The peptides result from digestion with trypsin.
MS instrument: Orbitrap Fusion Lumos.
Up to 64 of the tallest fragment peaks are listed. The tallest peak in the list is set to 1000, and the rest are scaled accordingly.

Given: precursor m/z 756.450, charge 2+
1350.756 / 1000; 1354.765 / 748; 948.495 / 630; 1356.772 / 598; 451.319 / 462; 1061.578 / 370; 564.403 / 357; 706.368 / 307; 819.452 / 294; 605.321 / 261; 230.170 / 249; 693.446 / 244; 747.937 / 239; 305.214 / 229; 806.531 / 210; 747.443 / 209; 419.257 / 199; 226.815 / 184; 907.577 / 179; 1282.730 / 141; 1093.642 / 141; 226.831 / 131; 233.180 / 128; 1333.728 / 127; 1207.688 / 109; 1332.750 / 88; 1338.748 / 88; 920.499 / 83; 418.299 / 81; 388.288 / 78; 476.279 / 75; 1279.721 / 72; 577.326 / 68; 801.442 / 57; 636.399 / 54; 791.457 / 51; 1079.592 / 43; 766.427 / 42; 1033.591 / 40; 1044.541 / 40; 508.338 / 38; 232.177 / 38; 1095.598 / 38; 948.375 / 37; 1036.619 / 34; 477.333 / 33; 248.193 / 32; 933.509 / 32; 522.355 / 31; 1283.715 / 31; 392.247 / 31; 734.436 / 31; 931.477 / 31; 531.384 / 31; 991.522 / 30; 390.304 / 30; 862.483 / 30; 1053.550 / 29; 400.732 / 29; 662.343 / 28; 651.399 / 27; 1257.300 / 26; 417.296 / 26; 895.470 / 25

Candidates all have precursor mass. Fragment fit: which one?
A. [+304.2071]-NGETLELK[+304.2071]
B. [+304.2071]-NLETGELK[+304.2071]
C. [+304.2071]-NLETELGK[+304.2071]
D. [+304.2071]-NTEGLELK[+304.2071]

A, sequence [+304.2071]-NGETLELK[+304.2071]. Matched b and y ions stand at 14 for A, 8 for B, 5 for C and 10 for D.

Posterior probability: 99%
Ions assigned: 948.495 b6, 451.319 y1, 1061.578 b7, 564.403 y2, 706.368 b4, 819.452 b5, 605.321 b3, 693.446 y3, 747.937 prec-17^2+, 305.214 intact tag, 806.531 y4, 747.443 prec-18^2+, 419.257 b1, 907.577 y5, 1093.642 y7, 920.499 a6, 476.279 b2, 577.326 a3, 801.442 b5-18, 791.457 a5, 1036.619 y6, 931.477 b6-17
Further peaks fit a co-eluting peptide: [+304.2071]-ILSEDEAK[+304.2071], 2+, precursor 756.94. Ions: 522.355 y2, 531.384 b2, 651.399 y3, 766.427 y4, 862.483 b5, 895.470 y5, 991.522 b6